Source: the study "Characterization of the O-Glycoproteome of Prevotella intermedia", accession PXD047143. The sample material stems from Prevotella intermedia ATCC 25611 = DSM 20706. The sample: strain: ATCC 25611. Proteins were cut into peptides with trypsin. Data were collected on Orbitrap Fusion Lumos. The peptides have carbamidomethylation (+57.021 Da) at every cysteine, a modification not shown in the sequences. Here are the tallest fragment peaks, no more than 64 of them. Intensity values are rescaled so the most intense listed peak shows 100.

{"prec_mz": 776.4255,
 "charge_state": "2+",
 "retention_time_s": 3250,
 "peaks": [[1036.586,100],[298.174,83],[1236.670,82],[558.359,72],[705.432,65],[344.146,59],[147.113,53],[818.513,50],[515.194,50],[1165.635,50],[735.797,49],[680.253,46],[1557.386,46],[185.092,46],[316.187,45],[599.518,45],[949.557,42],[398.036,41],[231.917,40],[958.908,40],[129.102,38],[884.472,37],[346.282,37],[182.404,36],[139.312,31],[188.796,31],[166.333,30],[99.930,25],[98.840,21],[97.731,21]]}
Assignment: TTLAESMLFGAGIIK
Confidence: 0.99
Elemental formula: C70H118N16O21S
Calculated monoisotopic mass: 1550.8378 Da
Precursor error: -0.9 ppm
Matched intensity: 52%
Bond coverage: 8 of 14
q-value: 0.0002
Precursor neutral mass: 1550.836 Da
Order not shown by the fragments: T1-L3, G10-I14
Assigned peaks: y1-H2O (129.10); y1 (147.11); b2-H2O (185.09); b3-H2O (298.17); b3 (316.19); y6 (558.36); y7 (705.43); y8 (818.51); y9 (949.56); y10 (1036.59); y11 (1165.64); y12 (1236.67)